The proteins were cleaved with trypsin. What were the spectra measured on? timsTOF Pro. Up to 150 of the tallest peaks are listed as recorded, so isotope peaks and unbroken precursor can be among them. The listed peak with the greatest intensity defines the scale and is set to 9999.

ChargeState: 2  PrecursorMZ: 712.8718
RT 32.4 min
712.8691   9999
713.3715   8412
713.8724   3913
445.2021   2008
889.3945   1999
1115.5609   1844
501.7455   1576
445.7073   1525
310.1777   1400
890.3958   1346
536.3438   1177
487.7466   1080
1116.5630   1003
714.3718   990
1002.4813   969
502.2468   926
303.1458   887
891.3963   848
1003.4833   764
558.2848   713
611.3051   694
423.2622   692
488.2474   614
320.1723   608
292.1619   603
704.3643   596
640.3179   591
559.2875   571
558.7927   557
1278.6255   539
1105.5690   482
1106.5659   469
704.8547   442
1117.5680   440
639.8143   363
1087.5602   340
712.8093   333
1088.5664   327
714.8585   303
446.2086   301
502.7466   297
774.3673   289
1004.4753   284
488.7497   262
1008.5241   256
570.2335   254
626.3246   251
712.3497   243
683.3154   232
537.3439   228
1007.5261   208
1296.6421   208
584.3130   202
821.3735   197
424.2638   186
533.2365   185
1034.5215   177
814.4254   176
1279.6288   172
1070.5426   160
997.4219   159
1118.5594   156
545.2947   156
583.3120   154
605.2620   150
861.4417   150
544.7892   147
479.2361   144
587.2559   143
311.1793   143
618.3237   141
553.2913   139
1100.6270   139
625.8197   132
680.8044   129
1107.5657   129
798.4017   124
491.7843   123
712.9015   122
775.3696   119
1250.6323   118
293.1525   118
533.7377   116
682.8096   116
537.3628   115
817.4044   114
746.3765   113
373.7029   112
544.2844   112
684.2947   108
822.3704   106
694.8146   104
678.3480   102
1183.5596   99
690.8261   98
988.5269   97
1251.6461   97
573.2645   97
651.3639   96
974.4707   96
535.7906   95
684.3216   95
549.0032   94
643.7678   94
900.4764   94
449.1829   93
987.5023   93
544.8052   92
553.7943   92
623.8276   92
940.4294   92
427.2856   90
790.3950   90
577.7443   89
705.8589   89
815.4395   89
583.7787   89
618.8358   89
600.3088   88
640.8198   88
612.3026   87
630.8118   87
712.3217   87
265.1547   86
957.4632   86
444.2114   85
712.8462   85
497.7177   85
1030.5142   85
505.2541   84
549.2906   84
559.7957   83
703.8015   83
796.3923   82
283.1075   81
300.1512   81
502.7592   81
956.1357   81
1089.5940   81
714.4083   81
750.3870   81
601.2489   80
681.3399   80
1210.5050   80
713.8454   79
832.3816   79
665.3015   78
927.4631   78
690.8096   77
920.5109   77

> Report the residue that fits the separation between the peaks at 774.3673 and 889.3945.
The peaks are 115.0272 apart, matching aspartate (D) with residue mass 115.0269.

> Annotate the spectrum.
310.1777 y2; 423.2622 y3; 536.3438 y4; 651.3639 y5; 814.4254 y6; 1008.5241 y8; 1105.5690 y9; 553.2913 y9 2+; 320.1723 b2; 611.3051 b5; 774.3673 b6; 889.3945 b7; 445.2021 b7 2+; 1002.4813 b8; 501.7455 b8 2+; 1115.5609 b9; 558.2848 b9 2+; 1278.6255 b10; 639.8143 b10 2+; 293.1525 y2-NH3; 1087.5602 y9-H2O; 544.2844 y9-H2O 2+; 303.1458 b2-NH3; 630.8118 b10-H2O 2+; 583.3120 a5; 746.3765 a6; 1250.6323 a10; 704.3643 precursor-NH3 2+; 712.8691 precursor 2+; 570.2335 int(PGHYD); 683.3154 int(PGHYDI); 311.1793 y2 iso1; 424.2638 y3 iso1; 445.7073 b7 2+ iso1; 446.2086 b7 2+ iso2; 502.2468 b8 2+ iso1; 502.7466 b8 2+ iso2; 537.3439 y4 iso1; 544.7892 y9-H2O 2+ iso1; 545.2947 y9-H2O 2+ iso2; 553.7943 y9 2+ iso1; 612.3026 b5 iso1; 684.3216 int(PGHYDI) iso1; 713.3715 precursor 2+ iso1; 713.8724 precursor 2+ iso2; 714.3718 precursor 2+ iso3; 775.3696 b6 iso1; 890.3958 b7 iso1; 891.3963 b7 iso2; 1003.4833 b8 iso1; 1088.5664 y9-H2O iso1; 1106.5659 y9 iso1; 1107.5657 y9 iso2; 1116.5630 b9 iso1; 1117.5680 b9 iso2; 1251.6461 a10 iso1; 1279.6288 b10 iso1

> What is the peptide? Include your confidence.
YRPGHYDILYK
Reliability: almost certain

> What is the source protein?
Ubiquitin thioesterase OTUB1 (OTUB1, Q96FW1), residues 261 to 271.